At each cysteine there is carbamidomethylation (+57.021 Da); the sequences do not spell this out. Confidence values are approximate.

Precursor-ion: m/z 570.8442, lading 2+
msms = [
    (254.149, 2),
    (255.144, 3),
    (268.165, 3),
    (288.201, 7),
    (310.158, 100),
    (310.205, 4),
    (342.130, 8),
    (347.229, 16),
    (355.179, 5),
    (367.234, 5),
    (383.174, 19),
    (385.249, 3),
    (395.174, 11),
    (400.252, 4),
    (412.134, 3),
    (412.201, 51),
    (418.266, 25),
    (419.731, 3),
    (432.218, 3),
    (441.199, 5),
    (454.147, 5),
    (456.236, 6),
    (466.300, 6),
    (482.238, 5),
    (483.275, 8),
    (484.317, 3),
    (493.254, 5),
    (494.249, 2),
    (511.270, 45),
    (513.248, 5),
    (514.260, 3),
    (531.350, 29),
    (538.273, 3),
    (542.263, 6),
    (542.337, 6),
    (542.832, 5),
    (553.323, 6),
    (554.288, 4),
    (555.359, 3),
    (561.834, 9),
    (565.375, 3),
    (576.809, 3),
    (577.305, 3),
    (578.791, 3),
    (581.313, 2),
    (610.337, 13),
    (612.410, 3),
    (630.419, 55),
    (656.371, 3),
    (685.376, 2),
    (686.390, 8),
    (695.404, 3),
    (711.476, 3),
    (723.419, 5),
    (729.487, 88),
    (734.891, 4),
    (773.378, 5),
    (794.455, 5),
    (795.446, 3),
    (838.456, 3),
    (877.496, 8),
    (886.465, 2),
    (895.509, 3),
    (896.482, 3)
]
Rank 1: GK[Biotin]VVLATVK
Confidence in the match: fairly confident
Other contenders: none
Mods: biotinylation on K2; Theoretical neutral mass: 1139.6737 Da; Error: +0.2 ppm; Neutral mass: 1139.674 Da; Order not shown by the fragments: V8-K9
Fragment annotation:
y3	347.229
y4	418.266
y5	531.350
y6	630.419
y7	729.487
y8²⁺	542.337
b2	412.201
b3	511.270
b4	610.337
b5	723.419
b6	794.455
b7	895.509
y4-H2O	400.252
y6-H2O	612.410
y7-H2O	711.476
b2-NH3	395.174
b3-H2O	493.254
b7-H2O	877.496
a3	483.275
parent-H2O²⁺	561.834

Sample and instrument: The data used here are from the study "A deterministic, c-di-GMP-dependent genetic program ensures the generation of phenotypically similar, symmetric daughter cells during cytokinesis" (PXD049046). The sample derives from Myxococcus xanthus. Sample conditions: material: cells; treatment: biotin 100 µM and cephalexin 35 µg/ml; time: 4 h; medium: 1% CTT liquid medium; extract: streptavidin enrichment of biotinylated proteins, on-bead tryptic digest. Proteins were proteolysed with trypsin. Precursors were fragmented using HCD; instrument: Orbitrap Exploris 480.